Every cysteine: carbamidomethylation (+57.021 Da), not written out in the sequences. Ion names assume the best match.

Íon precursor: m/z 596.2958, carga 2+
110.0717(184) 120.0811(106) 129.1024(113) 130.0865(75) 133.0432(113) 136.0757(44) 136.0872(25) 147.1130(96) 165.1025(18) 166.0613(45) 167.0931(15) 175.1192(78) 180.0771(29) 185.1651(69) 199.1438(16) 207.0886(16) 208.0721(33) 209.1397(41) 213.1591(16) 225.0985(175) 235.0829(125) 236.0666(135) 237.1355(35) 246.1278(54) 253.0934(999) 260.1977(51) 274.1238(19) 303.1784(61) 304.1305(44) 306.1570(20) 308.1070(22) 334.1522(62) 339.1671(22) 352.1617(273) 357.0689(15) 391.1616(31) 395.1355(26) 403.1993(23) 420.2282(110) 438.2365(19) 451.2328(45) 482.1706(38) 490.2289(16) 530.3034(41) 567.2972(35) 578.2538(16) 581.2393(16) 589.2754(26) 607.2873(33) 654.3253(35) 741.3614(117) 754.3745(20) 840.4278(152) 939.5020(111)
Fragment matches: {"y1 +K": 147.11, "y2 +I": 260.20, "y3 +C": 420.23, "y4 +F": 567.30, "y5 +S": 654.33, "y6 +S": 741.36, "y7 +V": 840.43, "y8 +V": 939.50, "b2 +DH": 253.09, "b3 +V": 352.16, "b4 +V": 451.23, "y1-H2O": 129.10, "y1-NH3": 130.09, "y3-NH3": 403.20, "b2-H2O": 235.08, "b3-H2O": 334.15, "b6-H2O": 607.29, "a2": 225.10, "internal-VV": 199.14, "internal-HV-CO": 209.14, "internal-HV": 237.14, "internal-CI-CO": 246.13, "internal-CI": 274.12, "internal-FC": 308.11, "internal-SSFC": 482.17, "imm H": 110.07, "imm F": 120.08, "imm C(cam)": 133.04}
Ranked matches:
1) DHVVSSFCIK | 0.99
PTMs: only the fixed ones | Calculated mass: 1190.5754 Da | Backbone bonds with an ion: 8 of 9 | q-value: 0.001 | Source protein: NACHT, LRR and PYD domains-containing protein 3 (Nlrp3, Q8R4B8) | Taxon: Mus musculus

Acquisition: Taxon: Mus musculus. Protease used: trypsin. Which instrument and fragmentation? Q Exactive HF and HCD.